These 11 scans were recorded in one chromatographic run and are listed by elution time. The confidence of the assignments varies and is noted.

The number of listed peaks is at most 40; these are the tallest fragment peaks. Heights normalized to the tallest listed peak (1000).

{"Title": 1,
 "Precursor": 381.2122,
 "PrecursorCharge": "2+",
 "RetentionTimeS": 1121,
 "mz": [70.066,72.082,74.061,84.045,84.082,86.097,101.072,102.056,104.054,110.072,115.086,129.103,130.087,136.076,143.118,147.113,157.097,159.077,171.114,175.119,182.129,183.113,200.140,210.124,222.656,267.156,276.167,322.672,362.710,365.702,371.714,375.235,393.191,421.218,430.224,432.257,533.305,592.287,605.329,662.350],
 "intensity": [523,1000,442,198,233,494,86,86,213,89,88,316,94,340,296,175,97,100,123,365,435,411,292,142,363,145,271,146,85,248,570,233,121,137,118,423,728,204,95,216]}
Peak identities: immonium V 72.082; immonium T 74.061; immonium E-H2O 84.045; immonium E 102.056; a(2) 129.103; b(2) 157.097; y(1) 175.119; y(6)-H2O++ 322.672; y(3) 375.235; y(5) 605.329; y(6) 662.350
Best candidate: VGTETVR, 98%
Elemental formula: C31H56N10O12

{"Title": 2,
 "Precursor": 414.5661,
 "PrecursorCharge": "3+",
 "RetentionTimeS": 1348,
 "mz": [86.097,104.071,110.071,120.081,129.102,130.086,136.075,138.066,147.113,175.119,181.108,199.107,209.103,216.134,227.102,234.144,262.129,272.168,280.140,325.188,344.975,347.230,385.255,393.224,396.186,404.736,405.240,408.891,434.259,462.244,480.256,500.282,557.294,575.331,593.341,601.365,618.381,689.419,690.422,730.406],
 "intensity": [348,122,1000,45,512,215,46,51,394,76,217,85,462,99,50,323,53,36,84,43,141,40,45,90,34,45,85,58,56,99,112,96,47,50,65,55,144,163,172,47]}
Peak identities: -
Best candidate: unidentified

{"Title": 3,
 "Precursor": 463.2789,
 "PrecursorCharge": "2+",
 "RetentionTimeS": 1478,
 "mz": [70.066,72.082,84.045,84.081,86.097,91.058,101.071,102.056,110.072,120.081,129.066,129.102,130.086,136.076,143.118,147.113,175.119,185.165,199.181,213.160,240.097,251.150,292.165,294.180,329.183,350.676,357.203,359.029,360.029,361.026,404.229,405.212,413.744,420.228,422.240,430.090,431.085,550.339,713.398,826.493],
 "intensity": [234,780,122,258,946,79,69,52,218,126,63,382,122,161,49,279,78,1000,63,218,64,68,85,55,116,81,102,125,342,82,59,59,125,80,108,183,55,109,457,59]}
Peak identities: immonium V 72.082; immonium Q-NH3 84.045; immonium K-NH3 84.081; immonium L/I 86.097; immonium Q 101.071; immonium F 120.081; y(1)-H2O 129.102; y(1)-NH3 130.086; immonium Y 136.076; y(1) 147.113; a(2) 185.165; b(2) 213.160; int(YK) 292.165; y(2) 294.180; y(5)++ 357.203; y(3)-H2O 404.229; y(3)-NH3 405.212; y(6)++ 413.744; y(3) 422.240; y(4) 550.339; y(5) 713.398
Best candidate: VIYKQFK, 99%
Elemental formula: C46H72N10O10

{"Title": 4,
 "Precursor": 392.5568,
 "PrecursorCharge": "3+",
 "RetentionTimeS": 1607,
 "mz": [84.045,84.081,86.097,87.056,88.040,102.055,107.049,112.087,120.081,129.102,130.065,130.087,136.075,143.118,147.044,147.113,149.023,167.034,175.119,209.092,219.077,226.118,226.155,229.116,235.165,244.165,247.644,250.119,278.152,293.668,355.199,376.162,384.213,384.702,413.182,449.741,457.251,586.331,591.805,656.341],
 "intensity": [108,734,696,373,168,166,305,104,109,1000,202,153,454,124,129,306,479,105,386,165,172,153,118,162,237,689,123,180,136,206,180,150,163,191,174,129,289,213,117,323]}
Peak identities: immonium K-NH3 84.081; immonium L/I 86.097; immonium N 87.056; immonium R-NH3 112.087; y(1)-H2O 129.102; y(1)-NH3 130.087; y(1) 147.113; y(2) 278.152
Best candidate: IRNISNTVMK, 60%

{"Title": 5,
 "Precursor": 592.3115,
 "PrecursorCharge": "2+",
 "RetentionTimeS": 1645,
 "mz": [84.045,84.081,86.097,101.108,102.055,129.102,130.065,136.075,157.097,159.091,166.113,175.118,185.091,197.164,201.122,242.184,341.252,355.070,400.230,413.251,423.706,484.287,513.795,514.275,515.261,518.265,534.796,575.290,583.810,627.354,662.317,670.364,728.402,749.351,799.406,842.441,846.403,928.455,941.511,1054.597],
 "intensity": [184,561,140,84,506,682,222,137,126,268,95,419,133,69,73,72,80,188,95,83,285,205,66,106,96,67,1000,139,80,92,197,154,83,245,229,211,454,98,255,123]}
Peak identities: immonium E-H2O 84.045; immonium L/I 86.097; immonium E 102.055; y(1) 175.118; a(2) 201.122; y(5) 515.261; y(10)++ 534.796; precursor-NH3++ 583.810; y(8) 799.406
Best candidate: DLRGQVPGGER, 90%
Elemental formula: C48H82N18O17
Probably co-isolated: KAAAAAWEEPSSGNGTAR [z=3] - b(5) 413.251; b(6) 484.287; y(5) 518.265; y(6) 575.290; y(7) 662.317; b(7) 670.364; y(8) 749.351; y(9) 846.403; b(9) 928.455

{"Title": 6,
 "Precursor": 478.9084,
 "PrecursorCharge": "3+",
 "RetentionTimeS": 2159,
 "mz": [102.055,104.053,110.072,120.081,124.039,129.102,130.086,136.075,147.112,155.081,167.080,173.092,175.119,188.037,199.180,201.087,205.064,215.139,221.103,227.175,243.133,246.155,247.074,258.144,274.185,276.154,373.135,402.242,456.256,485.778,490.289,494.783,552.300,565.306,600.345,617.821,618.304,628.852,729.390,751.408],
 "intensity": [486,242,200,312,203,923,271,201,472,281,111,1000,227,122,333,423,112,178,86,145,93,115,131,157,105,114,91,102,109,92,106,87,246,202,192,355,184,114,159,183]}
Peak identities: immonium E 102.055; immonium M 104.053; y(1)-H2O 129.102; y(1)-NH3 130.086; y(1) 147.112; a(2) 173.092; b(2) 201.087; y(2)-H2O 258.144; y(2) 276.154; int(DEQ) 373.135; y(8)-H2O++ 485.778; y(4) 490.289; y(8)++ 494.783; y(9)++ 552.300; y(10)++ 617.821
Best candidate: AEMDEQIKTIEK, 99%
Elemental formula: C60H103N15O23S

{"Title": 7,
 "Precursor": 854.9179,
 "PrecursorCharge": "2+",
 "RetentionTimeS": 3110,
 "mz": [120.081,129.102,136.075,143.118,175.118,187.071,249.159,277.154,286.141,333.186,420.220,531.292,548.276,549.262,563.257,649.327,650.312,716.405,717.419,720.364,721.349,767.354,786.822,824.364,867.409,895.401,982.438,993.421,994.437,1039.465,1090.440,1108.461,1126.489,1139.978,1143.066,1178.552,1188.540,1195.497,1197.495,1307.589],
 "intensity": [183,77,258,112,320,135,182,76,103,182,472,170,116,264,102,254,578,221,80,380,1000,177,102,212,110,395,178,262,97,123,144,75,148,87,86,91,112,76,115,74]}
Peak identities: immonium F 120.081; y(1) 175.118; y(4) 531.292; b(6) 716.405; y(8) 993.421; y(9)-H2O 1090.440; y(9) 1108.461; b(10) 1178.552; b(11) 1307.589
Best candidate: VFRVVDSMEDEVQR, 90%
Elemental formula: C72H117N21O25S

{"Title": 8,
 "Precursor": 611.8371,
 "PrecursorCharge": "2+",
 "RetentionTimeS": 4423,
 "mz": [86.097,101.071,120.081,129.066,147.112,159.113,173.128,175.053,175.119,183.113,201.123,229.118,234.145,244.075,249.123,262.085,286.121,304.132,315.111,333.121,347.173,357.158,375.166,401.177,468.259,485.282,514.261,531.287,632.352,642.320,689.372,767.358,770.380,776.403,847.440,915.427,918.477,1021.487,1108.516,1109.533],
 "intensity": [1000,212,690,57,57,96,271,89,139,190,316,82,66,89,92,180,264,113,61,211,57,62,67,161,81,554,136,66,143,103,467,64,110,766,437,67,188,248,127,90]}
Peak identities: immonium L/I 86.097; immonium F 120.081; y(1) 147.112; a(2) 201.123; b(2) 229.118
Best candidate: IDTTSFLANLK, 60%

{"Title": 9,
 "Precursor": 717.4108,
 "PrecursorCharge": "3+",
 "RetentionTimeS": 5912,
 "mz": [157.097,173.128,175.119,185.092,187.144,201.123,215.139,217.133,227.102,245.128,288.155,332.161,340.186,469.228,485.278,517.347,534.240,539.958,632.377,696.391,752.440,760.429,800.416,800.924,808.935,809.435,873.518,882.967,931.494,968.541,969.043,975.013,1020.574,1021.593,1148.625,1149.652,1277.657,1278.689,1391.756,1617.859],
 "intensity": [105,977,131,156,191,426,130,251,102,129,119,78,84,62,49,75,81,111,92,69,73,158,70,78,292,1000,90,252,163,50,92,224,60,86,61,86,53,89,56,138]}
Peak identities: a(2) 187.144; b(2) 215.139; y(7) 752.440; y(18)++ 968.541; y(18)++ isotope 969.043
Best candidate: TLVEQLLSLLNSSPGPPTRK, 60%
Probably co-isolated: SISPFPELEQFLQDTIKR [z=3] - y(1) 175.119; b(2) 201.123; b(3) 288.155; y(4) 517.347; y(5) 632.377; y(6) 760.429; y(7) 873.518

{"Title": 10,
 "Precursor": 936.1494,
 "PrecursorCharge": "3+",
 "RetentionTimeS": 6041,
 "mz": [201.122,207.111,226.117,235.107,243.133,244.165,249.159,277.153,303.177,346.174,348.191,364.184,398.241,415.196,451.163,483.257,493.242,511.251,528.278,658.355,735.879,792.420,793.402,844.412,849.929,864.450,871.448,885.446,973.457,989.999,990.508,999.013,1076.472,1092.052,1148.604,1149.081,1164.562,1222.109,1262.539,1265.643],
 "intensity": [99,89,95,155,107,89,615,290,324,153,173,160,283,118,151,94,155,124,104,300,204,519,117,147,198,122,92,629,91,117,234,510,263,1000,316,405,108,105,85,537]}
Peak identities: int(IS) 201.122; int(SF-CO) 207.111; int(SF) 235.107; a(2) 249.159; b(2) 277.153; y(3) 303.177; b(3)-H2O 346.174; int(ISF) 348.191; b(3) 364.184; a(4) 483.257; b(4)-H2O 493.242; b(4) 511.251; y(14)++ 735.879; y(15)++ 792.420; y(16)++ 849.929; y(17)++ 885.446; y(19)-H2O++ 989.999; y(19)-NH3++ 990.508; y(19)++ 999.013; y(20)++ 1092.052; y(21)++ 1148.604; y(22)++ 1222.109; y(23)++ 1265.643
Best candidate: YISFLWQVADLGSSLNMPPLRDGAR, 90%
Elemental formula: C127H196N34O36S

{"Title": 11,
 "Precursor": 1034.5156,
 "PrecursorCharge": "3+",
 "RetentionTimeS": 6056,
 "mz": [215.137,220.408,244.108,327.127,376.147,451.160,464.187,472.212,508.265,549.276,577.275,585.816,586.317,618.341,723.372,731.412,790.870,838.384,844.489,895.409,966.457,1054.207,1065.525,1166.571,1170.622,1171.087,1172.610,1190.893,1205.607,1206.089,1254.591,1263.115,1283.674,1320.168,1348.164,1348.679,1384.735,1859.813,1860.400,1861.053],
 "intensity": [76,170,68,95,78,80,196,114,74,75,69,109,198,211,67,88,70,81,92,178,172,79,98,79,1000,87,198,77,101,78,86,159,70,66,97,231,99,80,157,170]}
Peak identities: int(LT) 215.137; int(PND) 327.127; b(4) 464.187; int(WGLD) 472.212; a(5) 549.276; b(5) 577.275; y(11)++ 585.816; y(6) 618.341; y(7) 731.412; y(8) 844.489; b(18)++ 966.457; y(11) 1170.622; y(23)++ 1205.607; y(24)-NH3++ 1254.591; y(24)++ 1263.115; y(12) 1283.674; y(26)++ 1348.164; y(13) 1384.735
Best candidate: GYWGLDASAQTTSHELTIPNDLIGCIIGR, 90%
Elemental formula: C136H213N37O44S

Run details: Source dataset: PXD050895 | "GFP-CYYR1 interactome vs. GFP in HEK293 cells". The analysed material came from Homo sapiens. Digestion of the proteins employed trypsin. Precursors were fragmented using HCD; instrument: Q Exactive HF-X.